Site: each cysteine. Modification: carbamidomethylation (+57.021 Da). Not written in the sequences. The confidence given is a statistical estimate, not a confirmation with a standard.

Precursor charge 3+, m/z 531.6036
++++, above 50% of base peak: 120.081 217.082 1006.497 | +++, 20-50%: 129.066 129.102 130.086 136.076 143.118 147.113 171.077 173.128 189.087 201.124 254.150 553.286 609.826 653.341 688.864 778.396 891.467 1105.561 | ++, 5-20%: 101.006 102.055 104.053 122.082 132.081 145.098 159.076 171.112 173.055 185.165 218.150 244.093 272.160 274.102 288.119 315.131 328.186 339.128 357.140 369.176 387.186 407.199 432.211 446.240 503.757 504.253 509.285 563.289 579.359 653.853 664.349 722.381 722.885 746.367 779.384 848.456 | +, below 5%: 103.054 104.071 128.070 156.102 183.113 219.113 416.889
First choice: TDASLVDLNTRMEK
Posterior probability: 0.99
PTMs: none
Monoisotopic mass: 1591.7876 Da
Cleavages seen: 12 of 13
From protein: Mitochondrial amidoxime reducing component 2 (MTARC2, Q969Z3)
Position in protein: 216-229
Organism: Homo sapiens
Neutral mass: 1591.789 Da
Order taken from the database: M12-E13
Peak identities: 102.055 is Imm-E, 104.053 is Imm-M, 129.102 is y1-H2O, 130.086 is y1-NH3, 147.113 is y1, 159.076 is int. AS, 173.128 is int. SL-CO, 183.113 is int. SL-H2O, 189.087 is a2, 201.124 is int. SL, 217.082 is b2, 254.150 is int. ASL-H2O, 272.160 is int. ASL, 274.102 is int. DAS, 288.119 is b3, 328.186 is int. LVD, 357.140 is b4-H2O, 387.186 is int. DASL, 407.199 is y3, 446.240 is y7++, 503.757 is y8++, 553.286 is y9++, 563.289 is y4, 609.826 is y10++, 653.341 is y11++, 664.349 is y5, 688.864 is y12++, 746.367 is y13++, 778.396 is y6, 891.467 is y7, 1006.497 is y8, 1105.561 is y9

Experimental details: Sample species: Homo sapiens. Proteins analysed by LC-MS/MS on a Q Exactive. Sample details: method: Q Exactive, LC-MS/MS. These are HCD spectra.